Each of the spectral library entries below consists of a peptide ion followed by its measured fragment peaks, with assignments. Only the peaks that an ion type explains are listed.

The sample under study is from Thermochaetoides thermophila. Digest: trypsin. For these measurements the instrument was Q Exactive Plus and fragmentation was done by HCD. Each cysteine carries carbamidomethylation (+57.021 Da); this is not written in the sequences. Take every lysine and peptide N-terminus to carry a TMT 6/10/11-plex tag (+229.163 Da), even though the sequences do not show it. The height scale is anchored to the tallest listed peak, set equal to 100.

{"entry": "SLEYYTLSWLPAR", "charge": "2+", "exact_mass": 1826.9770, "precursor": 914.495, "peak_mz": [136.075, 159.091, 175.119, 230.170, 289.206, 317.201, 326.181, 343.207, 402.289, 430.284, 456.292, 531.333, 559.328, 642.369, 694.393, 722.390, 729.403, 842.486, 885.450, 905.491, 943.537, 968.492, 986.498, 1099.584, 1106.597, 1168.609, 1186.615, 1269.659, 1354.681, 1398.699, 1485.772, 1511.787], "RelativeIntensity": [13, 43, 40, 91, 19, 62, 63, 43, 17, 38, 17, 21, 100, 19, 12, 35, 16, 21, 42, 40, 40, 20, 54, 24, 36, 28, 61, 66, 20, 41, 27, 30], "assignment": ["immonium Y", "immonium W", "y1", "whole tag", "a1", "b1", "y3-NH3", "y3", "a2", "b2", "y4", "a3", "b3", "y5", "a4", "b4", "y6", "y7", "b5", "prec-H2O(2+)", "y8", "b6-H2O", "b6", "b7", "y9", "b8-H2O", "b8", "y10", "b9-H2O", "y11", "b10", "y12"]}
Assignment confidence: high, 99%